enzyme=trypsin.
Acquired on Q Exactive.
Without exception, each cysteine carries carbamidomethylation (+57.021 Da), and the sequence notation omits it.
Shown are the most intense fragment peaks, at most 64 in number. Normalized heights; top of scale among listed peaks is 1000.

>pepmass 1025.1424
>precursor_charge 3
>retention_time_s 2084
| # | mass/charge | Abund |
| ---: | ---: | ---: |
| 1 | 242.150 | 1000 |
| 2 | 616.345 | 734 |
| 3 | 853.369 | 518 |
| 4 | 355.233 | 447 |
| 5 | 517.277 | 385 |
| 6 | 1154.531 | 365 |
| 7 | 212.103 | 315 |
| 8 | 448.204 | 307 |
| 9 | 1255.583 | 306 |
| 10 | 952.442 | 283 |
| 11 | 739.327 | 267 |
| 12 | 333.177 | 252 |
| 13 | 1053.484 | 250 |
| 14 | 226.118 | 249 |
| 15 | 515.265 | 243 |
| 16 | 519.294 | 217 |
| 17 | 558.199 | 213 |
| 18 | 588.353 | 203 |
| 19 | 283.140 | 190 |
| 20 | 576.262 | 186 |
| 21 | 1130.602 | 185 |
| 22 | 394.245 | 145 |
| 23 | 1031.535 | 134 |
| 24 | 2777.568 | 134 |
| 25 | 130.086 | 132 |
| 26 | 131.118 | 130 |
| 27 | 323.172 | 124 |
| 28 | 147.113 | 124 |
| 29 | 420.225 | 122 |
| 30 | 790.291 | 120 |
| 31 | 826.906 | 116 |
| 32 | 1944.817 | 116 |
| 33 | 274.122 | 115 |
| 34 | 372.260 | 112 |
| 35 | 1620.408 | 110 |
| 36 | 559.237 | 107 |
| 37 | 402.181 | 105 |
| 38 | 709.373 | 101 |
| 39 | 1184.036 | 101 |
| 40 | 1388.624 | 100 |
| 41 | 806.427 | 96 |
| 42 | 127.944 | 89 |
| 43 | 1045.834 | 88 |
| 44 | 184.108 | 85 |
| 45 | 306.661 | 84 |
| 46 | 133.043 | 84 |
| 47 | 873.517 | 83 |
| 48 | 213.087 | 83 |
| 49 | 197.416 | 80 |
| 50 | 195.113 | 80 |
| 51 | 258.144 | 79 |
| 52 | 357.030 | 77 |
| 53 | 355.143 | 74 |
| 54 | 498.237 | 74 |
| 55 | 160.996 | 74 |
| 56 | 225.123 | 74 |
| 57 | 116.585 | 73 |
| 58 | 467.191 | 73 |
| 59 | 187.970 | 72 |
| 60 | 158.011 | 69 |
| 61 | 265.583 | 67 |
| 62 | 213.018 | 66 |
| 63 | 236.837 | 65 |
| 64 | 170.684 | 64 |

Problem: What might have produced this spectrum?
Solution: IQLCPPPPQVPNACDMTTTVNYQDGEK, confident, 99%

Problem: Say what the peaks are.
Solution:
242.150 b2
616.345 int PPPPQV
853.369 y7
355.233 b3
517.277 int PPPPQ
1154.531 y10
212.103 int PN
448.204 y4
1255.583 y11
952.442 y8
739.327 y6
333.177 y3
1053.484 y9
226.118 int PQ
515.265 b4
519.294 int PPPQV
558.199 int PNACD
283.140 int PNA
576.262 y5
1130.602 b10
1031.535 b9
130.086 y1-NH3
323.172 int PPQ
147.113 y1
420.225 int PPPQ
274.122 int LC
559.237 y5-NH3
402.181 int QLC
709.373 b6
806.427 b7
184.108 int PN-CO
133.043 Imm-C(cam)
195.113 int PP
258.144 y2-H2O
355.143 int CPP
498.237 b4-NH3
225.123 b2-NH3

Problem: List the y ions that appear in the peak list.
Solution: y1, y3, y4, y5, y6, y7, y8, y9, y10 and y11.

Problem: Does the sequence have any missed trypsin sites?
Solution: None present.

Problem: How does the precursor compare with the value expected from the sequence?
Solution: The calculated m/z is 1025.1403, so the error is +2.0 ppm.

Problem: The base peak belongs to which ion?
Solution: The ion b2 gives the peak at m/z 242.150; it corresponds to the first 2 residues (IQ), charge 1+.